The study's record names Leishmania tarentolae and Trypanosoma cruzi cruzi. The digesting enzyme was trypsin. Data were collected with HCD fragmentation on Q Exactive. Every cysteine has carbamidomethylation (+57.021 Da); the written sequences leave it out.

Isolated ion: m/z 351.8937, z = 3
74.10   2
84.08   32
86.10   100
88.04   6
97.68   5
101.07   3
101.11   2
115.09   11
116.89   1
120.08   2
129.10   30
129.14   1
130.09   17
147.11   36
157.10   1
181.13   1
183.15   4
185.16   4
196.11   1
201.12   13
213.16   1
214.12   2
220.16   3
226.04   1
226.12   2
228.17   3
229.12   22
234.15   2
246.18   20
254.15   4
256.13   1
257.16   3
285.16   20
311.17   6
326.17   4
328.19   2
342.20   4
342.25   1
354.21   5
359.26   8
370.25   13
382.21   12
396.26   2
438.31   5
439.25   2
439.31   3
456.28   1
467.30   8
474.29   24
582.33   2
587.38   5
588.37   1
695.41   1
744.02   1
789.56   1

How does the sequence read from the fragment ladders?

The neutral mass of the precursor (m/z 351.8937, 3+) is 1052.659 Da.

y series, read from the C-terminus, beginning at water plus a proton (19.018):
y1 147.11: +128.09 = K
y2 246.18: +99.07 = V
y3 359.26: +113.08 = L/I
y4 474.29: +115.03 = D
y5 587.38: +113.09 = L/I
MH+ - last y ion: 466.29 = an unread stretch

b series | from N-terminus | start H+ (1.007):
b(n) 370.25: +369.24 = an unread stretch
b(n) 467.30: +97.05 = P
b(n) 695.41: +228.11 = a gap consistent with D + L/I, or E + V, or M + P
Last b ion to whole peptide (MH+, less water): 340.25 = an unread stretch

So far the sequence reads (369.24 Da)PLDLVK, with masses in place of the unread parts. I and L are not distinguished.

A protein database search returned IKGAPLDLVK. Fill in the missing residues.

Gap 369.24 -> IKGA (369.238)
Its calculated mass is 1052.659 Da, and the precursor gives 1052.659.

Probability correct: 99%
Ion assignments:
imm. K-NH3	84.08
imm. L/I	86.10
imm. D	88.04
imm. K	101.11
y1-H2O	129.10
y1-NH3	130.09
y1	147.11
internal LV-CO	185.16
internal LD-CO	201.12
internal LV	213.16
internal GAP	226.12
y2-H2O	228.17
internal LD	229.12
b5²⁺	234.15
y2	246.18
internal KGA	257.16
internal PLD	326.17
internal DLV	328.19
internal LDL	342.20
internal KGAP	354.21
y3	359.26
b4	370.25
internal PLDL	439.25
a5	439.31
y4-H2O	456.28
b5	467.30
y4	474.29
y5	587.38
b7	695.41